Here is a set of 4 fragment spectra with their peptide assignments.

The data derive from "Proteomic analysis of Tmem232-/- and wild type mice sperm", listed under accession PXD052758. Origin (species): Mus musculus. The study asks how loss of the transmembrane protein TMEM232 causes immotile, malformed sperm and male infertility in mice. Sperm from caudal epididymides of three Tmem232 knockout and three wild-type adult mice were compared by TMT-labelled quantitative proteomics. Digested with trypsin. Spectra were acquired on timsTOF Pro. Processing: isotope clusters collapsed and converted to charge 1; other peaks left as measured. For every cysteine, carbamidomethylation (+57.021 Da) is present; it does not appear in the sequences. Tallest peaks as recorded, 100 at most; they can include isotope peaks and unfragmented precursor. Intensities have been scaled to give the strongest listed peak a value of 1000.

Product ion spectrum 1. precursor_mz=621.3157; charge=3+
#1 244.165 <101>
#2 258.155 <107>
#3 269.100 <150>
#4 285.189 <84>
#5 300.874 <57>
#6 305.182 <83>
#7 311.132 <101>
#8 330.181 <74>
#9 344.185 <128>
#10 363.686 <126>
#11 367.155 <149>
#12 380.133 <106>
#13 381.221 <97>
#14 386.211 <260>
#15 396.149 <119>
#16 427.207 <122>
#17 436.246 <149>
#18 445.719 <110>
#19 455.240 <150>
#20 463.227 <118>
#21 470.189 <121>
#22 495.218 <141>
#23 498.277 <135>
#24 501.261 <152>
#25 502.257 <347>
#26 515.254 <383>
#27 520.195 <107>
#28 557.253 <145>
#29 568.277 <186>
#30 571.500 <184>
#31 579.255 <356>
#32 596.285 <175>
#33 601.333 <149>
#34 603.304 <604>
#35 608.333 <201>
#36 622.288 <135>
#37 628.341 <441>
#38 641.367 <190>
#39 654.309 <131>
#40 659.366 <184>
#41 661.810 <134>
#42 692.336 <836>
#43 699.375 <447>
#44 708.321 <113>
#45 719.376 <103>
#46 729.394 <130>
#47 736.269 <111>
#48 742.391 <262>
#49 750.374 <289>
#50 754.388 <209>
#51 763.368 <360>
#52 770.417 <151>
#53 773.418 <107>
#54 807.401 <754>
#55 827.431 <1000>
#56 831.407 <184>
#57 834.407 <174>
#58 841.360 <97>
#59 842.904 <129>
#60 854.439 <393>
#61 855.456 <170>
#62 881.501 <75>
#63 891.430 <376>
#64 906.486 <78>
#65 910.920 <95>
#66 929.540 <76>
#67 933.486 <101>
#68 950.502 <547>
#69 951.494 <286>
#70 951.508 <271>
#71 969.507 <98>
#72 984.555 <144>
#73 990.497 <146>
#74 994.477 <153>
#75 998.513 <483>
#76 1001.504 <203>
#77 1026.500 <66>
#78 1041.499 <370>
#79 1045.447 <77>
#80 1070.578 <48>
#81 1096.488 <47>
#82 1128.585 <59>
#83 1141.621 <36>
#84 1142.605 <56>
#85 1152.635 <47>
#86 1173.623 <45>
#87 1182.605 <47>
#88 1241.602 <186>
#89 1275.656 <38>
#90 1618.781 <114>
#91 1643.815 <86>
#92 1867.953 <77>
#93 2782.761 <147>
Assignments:
mz,ion
258.155,y2-CH4SO
386.211,y3-CH4SO
515.254,y4-CH4SO
579.255,y4
596.285,y11^2+
628.341,y5-CH4SO
692.336,y5
699.375,y6-CH4SO
763.368,y6
827.431,y8-CH4SO
831.407,y16^2+
834.407,y7
854.439,b9-H2O
891.430,y8
990.497,y9
1643.815,y16-H2O
First choice: LSLQTGASNVGAAIEQM(ox)R, probability 0.90
Modified residues: oxidation on M17 | Monoisotopic mass: 1860.9364 Da | Error: -5.9 ppm | Cleavages seen: 8 of 17 | Source protein: Collagen alpha-5(VI) chain (Col6a5, A6H584) | Protein positions: 337-354 | Observed mass: 1860.925 Da

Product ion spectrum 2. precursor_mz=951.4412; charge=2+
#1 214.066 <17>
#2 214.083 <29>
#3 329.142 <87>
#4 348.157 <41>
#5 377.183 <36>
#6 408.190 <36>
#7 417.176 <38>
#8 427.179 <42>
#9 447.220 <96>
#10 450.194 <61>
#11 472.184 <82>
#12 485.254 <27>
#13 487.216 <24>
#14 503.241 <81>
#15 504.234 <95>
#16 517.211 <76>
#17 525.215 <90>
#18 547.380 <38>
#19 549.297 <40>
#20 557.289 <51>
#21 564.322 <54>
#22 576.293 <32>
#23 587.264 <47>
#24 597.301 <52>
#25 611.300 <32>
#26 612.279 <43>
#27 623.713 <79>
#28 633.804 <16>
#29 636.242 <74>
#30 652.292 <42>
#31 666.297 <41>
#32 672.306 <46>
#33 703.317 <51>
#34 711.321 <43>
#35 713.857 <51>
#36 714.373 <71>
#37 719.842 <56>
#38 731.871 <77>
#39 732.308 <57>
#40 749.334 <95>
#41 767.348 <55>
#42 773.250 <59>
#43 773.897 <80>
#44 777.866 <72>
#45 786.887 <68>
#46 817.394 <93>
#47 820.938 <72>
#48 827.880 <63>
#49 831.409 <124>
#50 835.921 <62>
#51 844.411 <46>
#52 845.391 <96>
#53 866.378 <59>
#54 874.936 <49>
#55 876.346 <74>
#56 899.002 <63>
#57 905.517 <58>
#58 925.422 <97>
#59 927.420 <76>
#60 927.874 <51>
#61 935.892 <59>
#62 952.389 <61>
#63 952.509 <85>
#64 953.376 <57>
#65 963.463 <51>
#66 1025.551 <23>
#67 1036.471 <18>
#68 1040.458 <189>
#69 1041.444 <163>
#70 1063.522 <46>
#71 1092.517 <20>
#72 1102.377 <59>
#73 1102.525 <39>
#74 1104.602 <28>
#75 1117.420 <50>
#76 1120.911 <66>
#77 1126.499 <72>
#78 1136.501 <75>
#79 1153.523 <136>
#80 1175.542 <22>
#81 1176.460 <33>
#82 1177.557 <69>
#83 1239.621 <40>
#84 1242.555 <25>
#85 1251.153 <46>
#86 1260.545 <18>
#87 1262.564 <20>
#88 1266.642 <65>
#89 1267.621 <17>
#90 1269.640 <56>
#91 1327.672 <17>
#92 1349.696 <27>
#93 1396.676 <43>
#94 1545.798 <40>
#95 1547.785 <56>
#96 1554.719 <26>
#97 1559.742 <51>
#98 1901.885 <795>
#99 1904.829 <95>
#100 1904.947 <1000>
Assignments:
mz,ion
348.157,b3
503.241,y4
633.804,y11^2+
636.242,b5
666.297,y5
732.308,b6-NH3
749.334,b6
767.348,y6
777.866,y13^2+
844.411,b7-H2O
845.391,b7-NH3
925.422,y8
1040.458,y9
1136.501,y10-NH3
1153.523,y10
1266.642,y11
1554.719,y13
First choice: M(ox)TVCQLIDGTTYPACR, probability 0.90
Modified residues: oxidation on M1 | Monoisotopic mass: 1900.8481 Da | Error: +10.4 ppm | Cleavages seen: 8 of 15 | Source protein: Probable inactive ribonuclease-like protein 12 (Rnase12, Q5GAM8) | Protein positions: 103-118 | Observed mass: 1900.868 Da

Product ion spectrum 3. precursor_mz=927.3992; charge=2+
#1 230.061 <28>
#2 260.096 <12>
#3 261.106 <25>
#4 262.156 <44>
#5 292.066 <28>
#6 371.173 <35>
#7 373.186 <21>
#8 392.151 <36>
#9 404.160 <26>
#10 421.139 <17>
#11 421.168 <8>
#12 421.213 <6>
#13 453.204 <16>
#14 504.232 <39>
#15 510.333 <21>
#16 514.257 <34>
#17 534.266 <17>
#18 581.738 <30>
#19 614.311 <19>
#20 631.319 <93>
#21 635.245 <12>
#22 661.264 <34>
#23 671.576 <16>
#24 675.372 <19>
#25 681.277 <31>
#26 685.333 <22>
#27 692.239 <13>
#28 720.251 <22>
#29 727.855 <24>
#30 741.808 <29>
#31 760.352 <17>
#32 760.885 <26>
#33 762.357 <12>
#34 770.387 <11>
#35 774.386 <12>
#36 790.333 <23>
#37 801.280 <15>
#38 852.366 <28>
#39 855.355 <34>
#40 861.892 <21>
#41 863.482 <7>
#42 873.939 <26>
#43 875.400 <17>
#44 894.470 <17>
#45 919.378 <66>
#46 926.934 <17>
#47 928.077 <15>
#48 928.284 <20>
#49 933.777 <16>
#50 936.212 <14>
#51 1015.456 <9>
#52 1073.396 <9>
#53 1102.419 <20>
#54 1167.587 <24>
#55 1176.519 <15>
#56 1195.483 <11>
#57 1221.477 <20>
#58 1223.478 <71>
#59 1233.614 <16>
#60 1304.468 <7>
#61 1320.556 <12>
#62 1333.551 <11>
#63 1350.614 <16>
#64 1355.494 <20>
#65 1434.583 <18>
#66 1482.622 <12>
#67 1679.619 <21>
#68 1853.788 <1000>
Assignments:
mz,ion
373.186,b3
404.160,y3-NH3
504.232,b4
534.266,y4
631.319,y5
760.352,y6
861.892,y13^2+
1195.483,a9
1223.478,b9
1320.556,b10
1333.551,y10-NH3
1853.788,p
First choice: MQIMCCRNEPLCNK, probability 0.90
Modified residues: only the fixed ones | Monoisotopic mass: 1852.7875 Da | Error: -2.0 ppm | Cleavages seen: 6 of 13 | Source protein: Acrosomal protein SP-10 (Acrv1, P50289) | Protein positions: 247-260 | Observed mass: 1852.784 Da

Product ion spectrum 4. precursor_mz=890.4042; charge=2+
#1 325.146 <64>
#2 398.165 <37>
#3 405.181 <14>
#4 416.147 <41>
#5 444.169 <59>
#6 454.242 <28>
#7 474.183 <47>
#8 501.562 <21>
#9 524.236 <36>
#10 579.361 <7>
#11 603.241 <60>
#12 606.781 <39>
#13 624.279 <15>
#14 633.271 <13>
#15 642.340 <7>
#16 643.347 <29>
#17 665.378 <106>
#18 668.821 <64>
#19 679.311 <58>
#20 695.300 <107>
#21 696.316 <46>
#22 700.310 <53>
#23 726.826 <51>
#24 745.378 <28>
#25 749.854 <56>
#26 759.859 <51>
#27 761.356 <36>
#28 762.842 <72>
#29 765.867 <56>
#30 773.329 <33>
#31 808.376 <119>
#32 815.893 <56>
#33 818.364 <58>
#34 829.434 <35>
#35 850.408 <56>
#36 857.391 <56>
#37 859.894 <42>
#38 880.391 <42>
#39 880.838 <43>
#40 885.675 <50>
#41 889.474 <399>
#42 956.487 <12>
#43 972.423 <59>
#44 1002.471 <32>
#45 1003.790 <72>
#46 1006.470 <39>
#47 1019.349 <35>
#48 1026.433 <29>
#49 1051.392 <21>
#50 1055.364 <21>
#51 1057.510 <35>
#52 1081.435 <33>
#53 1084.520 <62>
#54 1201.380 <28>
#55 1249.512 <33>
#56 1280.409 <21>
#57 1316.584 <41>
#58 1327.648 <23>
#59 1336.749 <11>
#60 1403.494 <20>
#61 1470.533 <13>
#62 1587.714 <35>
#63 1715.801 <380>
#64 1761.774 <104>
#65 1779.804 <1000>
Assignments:
mz,ion
405.181,y3-H2O
444.169,b5
524.236,y4
668.821,y12^2+
679.311,b14^2+
695.300,y6
808.376,y7
857.391,b9
972.423,b10
1779.804,p
First choice: GAAEDGDKLDIGNTEM(ox)K, probability 0.90
Modified residues: oxidation on M16 | Monoisotopic mass: 1778.7993 Da | Error: -3.0 ppm | Cleavages seen: 6 of 16 | Source protein: B-cell receptor-associated protein 31 (Bcap31, Q61335) | Protein positions: 160-176 | Observed mass: 1778.794 Da